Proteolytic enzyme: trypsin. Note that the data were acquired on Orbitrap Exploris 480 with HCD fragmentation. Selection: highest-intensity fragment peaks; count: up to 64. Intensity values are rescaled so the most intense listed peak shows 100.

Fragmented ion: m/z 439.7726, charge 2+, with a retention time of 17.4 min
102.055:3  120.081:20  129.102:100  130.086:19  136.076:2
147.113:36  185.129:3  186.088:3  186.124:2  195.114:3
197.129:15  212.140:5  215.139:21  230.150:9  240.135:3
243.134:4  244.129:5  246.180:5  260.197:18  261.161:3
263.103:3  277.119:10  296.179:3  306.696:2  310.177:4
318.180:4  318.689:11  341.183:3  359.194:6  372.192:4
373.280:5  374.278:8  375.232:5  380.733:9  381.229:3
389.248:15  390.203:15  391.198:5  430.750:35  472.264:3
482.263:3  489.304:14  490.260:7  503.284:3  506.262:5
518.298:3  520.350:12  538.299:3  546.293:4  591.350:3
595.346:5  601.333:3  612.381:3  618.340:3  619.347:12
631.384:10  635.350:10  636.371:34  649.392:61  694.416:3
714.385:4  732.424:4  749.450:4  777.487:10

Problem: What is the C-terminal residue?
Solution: Residue: lysine (K).

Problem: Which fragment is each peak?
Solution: 102.055 -> immonium E, 120.081 -> immonium F, 129.102 -> y1-H2O, 130.086 -> y1-NH3, 147.113 -> y1, 212.140 -> b2-H2O, 230.150 -> b2, 260.197 -> y2, 261.161 -> int. FI, 277.119 -> int. EF, 310.177 -> b5++, 341.183 -> b3-H2O, 359.194 -> b3, 373.280 -> y3, 380.733 -> y6-NH3++, 389.248 -> y6++, 503.284 -> int. EFII, 506.262 -> b4, 518.298 -> int. KEFI, 520.350 -> y4, 591.350 -> a5, 601.333 -> b5-H2O, 619.347 -> b5, 631.384 -> y5-H2O, 649.392 -> y5, 732.424 -> b6, 777.487 -> y6

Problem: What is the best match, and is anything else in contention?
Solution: TKEFIIK, probability 99%
Probably mixed in: ELFDKVK, 2+, precursor 439.75. Ions: 243.134 -> b2, 246.180 -> y2, 374.278 -> y3, 390.203 -> b3, 489.304 -> y4, 636.371 -> y5